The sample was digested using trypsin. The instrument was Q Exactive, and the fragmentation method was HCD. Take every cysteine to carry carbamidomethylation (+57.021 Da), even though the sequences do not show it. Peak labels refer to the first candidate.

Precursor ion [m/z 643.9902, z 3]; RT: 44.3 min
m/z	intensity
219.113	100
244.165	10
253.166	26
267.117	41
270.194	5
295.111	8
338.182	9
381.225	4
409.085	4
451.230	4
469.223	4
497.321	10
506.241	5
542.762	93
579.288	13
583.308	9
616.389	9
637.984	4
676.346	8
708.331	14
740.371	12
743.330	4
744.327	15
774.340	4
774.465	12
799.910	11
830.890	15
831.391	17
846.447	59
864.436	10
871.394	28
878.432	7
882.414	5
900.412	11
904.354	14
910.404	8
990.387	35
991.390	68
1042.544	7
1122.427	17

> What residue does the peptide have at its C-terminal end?
R (arginine).

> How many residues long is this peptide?
The peptide is 15 residues long.

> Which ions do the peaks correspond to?
y3 +FER	451.230
y4 +Q	579.288
y5 +E	708.331
y6 +Y	871.394
y8++ +GR	542.762
y12++	774.340
y13++ +L	830.890
b2 +IR	270.194
b4 +LN	497.321
b7 +FSD	846.447
b11++	676.346
b12++ +Q	740.371
b14++ +FE	878.432
b2-NH3	253.166
b9-NH3	1042.544
prec-H2O+++	637.984
y13++ iso1	831.391

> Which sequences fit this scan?
* IRLNFSDGRYEQFER (confident, 99%)

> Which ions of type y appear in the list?
y3, y4, y5, y6, y8, y12 and y13.

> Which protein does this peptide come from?
Uncharacterized protein (LMXM_06_0270, E9AKQ5), residues 83 to 97.